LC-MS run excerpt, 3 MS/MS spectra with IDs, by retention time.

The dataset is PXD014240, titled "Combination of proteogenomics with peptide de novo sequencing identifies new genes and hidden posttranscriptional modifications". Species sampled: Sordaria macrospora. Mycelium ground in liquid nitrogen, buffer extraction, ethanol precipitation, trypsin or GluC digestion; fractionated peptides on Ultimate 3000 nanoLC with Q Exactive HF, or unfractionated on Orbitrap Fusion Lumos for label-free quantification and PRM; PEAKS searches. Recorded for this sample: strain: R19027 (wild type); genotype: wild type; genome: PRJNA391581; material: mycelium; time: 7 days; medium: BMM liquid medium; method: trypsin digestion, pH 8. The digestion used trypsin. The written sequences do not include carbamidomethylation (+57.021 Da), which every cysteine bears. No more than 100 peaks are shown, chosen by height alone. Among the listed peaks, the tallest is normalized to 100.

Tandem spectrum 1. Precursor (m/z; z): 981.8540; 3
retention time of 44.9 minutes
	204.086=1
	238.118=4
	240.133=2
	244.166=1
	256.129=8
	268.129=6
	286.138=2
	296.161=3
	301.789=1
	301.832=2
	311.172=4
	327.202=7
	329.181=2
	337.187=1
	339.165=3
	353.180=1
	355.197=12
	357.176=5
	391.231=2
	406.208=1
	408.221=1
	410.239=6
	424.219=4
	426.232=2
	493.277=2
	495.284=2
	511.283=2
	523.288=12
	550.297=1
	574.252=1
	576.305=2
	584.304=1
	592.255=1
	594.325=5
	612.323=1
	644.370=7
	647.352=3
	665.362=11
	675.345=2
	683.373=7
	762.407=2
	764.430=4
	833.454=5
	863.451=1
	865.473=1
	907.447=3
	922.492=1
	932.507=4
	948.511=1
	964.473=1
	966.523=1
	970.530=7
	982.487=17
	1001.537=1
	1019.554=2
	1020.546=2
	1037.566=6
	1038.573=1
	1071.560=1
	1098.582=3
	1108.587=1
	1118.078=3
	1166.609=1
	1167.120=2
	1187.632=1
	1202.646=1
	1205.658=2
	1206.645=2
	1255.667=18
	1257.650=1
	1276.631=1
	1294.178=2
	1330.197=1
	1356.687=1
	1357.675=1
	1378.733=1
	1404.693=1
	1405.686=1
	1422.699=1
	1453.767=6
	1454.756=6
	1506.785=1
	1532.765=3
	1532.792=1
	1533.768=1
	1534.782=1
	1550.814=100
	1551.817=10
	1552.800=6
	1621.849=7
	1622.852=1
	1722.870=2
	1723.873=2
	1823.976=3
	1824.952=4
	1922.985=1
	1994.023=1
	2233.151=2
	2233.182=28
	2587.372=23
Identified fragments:
internal APS-H2O 238.118
internal PAA 240.133
internal APS 256.129
b3-H2O 268.129
b3 286.138
internal PPT 296.161
internal PAAA 311.172
a4 329.181
b4-H2O 339.165
internal PAPS 353.180
internal PSAV 355.197
b4 357.176
internal PAAAV 410.239
internal PTQP 424.219
internal PAAAVT 511.283
internal PAPSAV 523.288
y6 644.370
y9 970.530
y23-NH3++ 1108.587
y12 1255.667
y27++ 1294.178
y14 1453.767
y15-H2O 1532.792
y15 1550.814
y15 isotope 1551.817
y16 1621.849
y16 isotope 1622.852
y23 2233.182
y27 2587.372
ID: STPAPSAVPAAAVTTAPPTPSTPTQPTGNKK (90%)
Calculated mass: 2942.5349 Da | Order taken from the database: S1-P3, P5-V8, P9-T15, P18-T19, P20-T22, P23-Q25, P26-K31

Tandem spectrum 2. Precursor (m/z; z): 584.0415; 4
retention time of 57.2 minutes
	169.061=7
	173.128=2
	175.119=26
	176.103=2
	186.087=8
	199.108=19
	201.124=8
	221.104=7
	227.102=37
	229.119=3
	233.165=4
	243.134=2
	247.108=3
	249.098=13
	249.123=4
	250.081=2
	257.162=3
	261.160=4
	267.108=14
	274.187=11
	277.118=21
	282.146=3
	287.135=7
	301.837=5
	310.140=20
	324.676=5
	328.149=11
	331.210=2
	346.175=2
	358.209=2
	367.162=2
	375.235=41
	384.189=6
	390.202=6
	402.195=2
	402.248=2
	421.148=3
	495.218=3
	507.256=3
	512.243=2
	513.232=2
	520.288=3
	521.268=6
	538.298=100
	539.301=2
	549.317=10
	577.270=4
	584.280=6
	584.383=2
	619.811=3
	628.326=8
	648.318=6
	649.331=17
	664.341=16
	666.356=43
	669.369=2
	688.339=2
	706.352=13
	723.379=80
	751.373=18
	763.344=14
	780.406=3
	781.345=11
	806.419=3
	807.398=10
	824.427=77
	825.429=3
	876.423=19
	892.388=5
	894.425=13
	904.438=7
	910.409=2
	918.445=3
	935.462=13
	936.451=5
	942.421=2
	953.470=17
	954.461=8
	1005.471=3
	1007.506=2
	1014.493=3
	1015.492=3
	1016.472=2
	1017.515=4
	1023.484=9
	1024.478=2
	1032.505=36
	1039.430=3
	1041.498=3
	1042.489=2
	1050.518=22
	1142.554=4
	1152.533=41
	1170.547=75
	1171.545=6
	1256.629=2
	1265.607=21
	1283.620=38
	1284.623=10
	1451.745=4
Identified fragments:
internal TV-CO 173.128
y1 175.119
internal GQ 186.087
internal PE-CO 199.108
internal TV 201.124
internal PE 227.102
internal DI 229.119
internal IF-CO 233.165
internal EI 243.134
b2-H2O 249.098
internal FE-CO 249.123
y2-NH3 257.162
internal IF 261.160
b2 267.108
y2 274.187
internal FE 277.118
internal TGQ 287.135
internal PET-H2O 310.140
y5-H2O++ 324.676
internal PET 328.149
y3-NH3 358.209
y3 375.235
internal IFE 390.202
b4-H2O 421.148
b9-H2O++ 512.243
internal PETGQ 513.232
y4-H2O 520.288
y4-NH3 521.268
y4 538.298
y4 isotope 539.301
b6-H2O 648.318
y5-NH3 649.331
y5 666.356
y6-NH3 706.352
y6 723.379
b7-H2O 763.344
b7 781.345
y7-H2O 806.419
y7-NH3 807.398
y7 824.427
y7 isotope 825.429
b8-H2O 876.423
b8 894.425
y8-H2O 935.462
y8-NH3 936.451
y8 953.470
b9-H2O 1023.484
y9-H2O 1032.505
b9 1041.498
y9 1050.518
a10 1142.554
b10-H2O 1152.533
b10 1170.547
b10 isotope 1171.545
b11-H2O 1265.607
b11 1283.620
b11 isotope 1284.623
ID: EHGDKVDIFEIPETGQYTVR (99%)
Calculated mass: 2332.1335 Da | Order taken from the database: E1-H2, G3-D7

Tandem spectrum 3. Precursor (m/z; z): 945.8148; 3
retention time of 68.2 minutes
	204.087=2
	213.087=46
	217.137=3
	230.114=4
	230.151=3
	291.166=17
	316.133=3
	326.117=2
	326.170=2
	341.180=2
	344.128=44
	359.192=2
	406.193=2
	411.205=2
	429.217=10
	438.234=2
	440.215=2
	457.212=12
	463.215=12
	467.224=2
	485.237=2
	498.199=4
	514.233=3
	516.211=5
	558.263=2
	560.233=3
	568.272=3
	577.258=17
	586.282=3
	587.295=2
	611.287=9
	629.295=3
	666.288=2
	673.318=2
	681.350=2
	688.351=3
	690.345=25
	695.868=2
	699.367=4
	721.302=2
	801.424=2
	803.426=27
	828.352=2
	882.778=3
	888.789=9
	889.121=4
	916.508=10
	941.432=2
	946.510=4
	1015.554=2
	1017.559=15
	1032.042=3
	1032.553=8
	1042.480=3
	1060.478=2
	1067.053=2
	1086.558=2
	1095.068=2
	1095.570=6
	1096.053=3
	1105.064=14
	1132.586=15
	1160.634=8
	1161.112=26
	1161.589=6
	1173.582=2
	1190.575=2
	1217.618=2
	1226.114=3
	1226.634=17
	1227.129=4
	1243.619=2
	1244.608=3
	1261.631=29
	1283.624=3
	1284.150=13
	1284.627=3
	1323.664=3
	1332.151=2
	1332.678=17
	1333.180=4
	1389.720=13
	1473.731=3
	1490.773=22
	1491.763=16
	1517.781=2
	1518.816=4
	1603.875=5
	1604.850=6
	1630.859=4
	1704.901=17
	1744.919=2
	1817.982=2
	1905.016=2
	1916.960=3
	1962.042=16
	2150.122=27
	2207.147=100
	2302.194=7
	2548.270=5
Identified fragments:
internal PD 213.087
internal TK 230.151
y3 291.166
internal TKE-H2O 341.180
internal PDM 344.128
internal TKE 359.192
y4 406.193
internal PDML 457.212
y5 463.215
b5-H2O 498.199
internal PDMLG 514.233
b5 516.211
y6-NH3 560.233
y6 577.258
b6-H2O 611.287
b6 629.295
y7-NH3 673.318
y7 690.345
y8 803.426
y9 916.508
y10 1017.559
y20++ 1032.042
y21-NH3++ 1067.053
y22-H2O++ 1095.068
y22-NH3++ 1095.570
y11 1132.586
y24-NH3++ 1217.618
y12-H2O 1243.619
y12-NH3 1244.608
y12 1261.631
y26-NH3++ 1323.664
y13 1389.720
y14-NH3 1473.731
y14 1490.773
y16 1704.901
y17 1817.982
y18 1905.016
y19 1962.042
y21 2150.122
y22 2207.147
y23-H2O 2302.194
y25-H2O 2548.270
ID: ATPDMLGSTGSITITKEDTIILNGDGSK (99%)
Calculated mass: 2834.4219 Da | Order taken from the database: A1-M5, T13-I14, G26-K28